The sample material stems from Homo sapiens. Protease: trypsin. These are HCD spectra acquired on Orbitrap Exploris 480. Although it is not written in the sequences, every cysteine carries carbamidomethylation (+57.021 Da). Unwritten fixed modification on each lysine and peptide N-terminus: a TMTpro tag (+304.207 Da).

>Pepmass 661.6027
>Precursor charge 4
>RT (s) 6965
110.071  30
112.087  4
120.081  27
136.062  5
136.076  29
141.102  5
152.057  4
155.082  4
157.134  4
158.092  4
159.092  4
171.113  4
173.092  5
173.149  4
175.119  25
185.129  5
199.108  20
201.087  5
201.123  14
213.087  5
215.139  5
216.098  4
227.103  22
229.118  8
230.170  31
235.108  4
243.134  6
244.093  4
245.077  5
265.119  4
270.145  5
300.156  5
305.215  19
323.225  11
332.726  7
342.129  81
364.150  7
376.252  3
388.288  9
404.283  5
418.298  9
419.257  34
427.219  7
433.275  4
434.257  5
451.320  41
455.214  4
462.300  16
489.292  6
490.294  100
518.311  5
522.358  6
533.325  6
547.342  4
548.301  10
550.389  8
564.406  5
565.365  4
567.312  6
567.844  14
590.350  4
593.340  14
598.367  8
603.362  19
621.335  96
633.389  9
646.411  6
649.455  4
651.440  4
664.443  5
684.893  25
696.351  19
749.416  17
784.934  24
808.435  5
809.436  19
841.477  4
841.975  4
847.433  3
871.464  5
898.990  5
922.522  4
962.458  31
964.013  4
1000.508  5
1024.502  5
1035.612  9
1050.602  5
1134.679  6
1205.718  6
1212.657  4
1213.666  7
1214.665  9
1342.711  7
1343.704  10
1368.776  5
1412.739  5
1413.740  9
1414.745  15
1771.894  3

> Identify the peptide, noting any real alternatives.
NAMPEDIAEYAVEIEGKR
Probability: 98%

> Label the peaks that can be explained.
R-NH3 immonium 112.087 | Y immonium 136.076 | internal IA-CO 157.134 | y1-NH3 158.092 | internal AV 171.113 | internal AE-CO 173.092 | y1 175.119 | internal IA 185.129 | internal PE-CO 199.108 | internal AE 201.087 | internal DI-CO 201.123 | internal EI-CO 215.139 | internal PE 227.103 | internal DI 229.118 | internal YA 235.108 | internal EI 243.134 | internal ED 245.077 | internal DIA 300.156 | tag ion 305.215 | y3 2+ 332.726 | internal PED 342.129 | internal AEY 364.150 | b1 419.257 | internal PEDI 455.214 | a2 462.300 | b2 490.294 | y6 2+ 518.311 | y7 2+ 567.844 | a3 593.340 | y8 2+ 603.362 | b3 621.335 | y3 664.443 | y9 2+ 684.893 | y10 2+ 749.416 | y11 2+ 784.934 | y12 2+ 841.477 | y12 2+ isotope 841.975 | b5 847.433 | y13 2+ 898.990 | b6 962.458 | y6 1035.612 | y7 1134.679 | y8 1205.718 | y9 1368.776

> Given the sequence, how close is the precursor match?
The deviation from the calculated m/z of 661.6041 is -2.0 ppm.

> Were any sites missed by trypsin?
Missed cleavage count: 1; located after K17.

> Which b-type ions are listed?
b1, b2, b3, b5 and b6.